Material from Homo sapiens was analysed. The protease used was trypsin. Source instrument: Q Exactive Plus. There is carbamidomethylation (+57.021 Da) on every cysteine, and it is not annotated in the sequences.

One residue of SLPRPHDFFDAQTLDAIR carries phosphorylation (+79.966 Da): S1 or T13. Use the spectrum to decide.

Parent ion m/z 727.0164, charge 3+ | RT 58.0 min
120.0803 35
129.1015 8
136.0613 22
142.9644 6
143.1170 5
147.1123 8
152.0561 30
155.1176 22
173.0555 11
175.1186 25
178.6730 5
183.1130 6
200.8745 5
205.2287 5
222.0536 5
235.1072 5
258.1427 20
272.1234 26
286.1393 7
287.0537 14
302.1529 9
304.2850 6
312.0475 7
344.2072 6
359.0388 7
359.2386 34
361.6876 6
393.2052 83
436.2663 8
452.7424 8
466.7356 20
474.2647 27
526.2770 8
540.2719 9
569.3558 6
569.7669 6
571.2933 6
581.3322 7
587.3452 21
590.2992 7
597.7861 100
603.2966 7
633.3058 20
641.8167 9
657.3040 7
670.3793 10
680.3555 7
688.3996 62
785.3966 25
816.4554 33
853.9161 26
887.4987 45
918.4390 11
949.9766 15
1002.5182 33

With the modification on S1 there is a fit to y7 at 816.4554, y8 at 887.4987 and y9 at 1002.5182; with it on T13 there is not. Modified at S1: S(ph)LPRPHDFFDAQTLDAIR.

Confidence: very high, 99%
Peak annotations: 175.12 y1, 359.24 y3, 474.26 y4, 587.35 y5, 688.40 y6, 816.46 y7, 887.50 y8, 1002.52 y9, 949.98 y16²⁺, 183.11 b2-H3PO4, 436.27 b4-H3PO4, 670.38 b6-H3PO4, 785.40 b7-H3PO4, 393.21 b7-H3PO4²⁺, 466.74 b8-H3PO4²⁺, 540.27 b9-H3PO4²⁺, 597.79 b10-H3PO4²⁺, 633.31 b11-H3PO4²⁺, 603.30 PRPHD internal, 120.08 Imm-F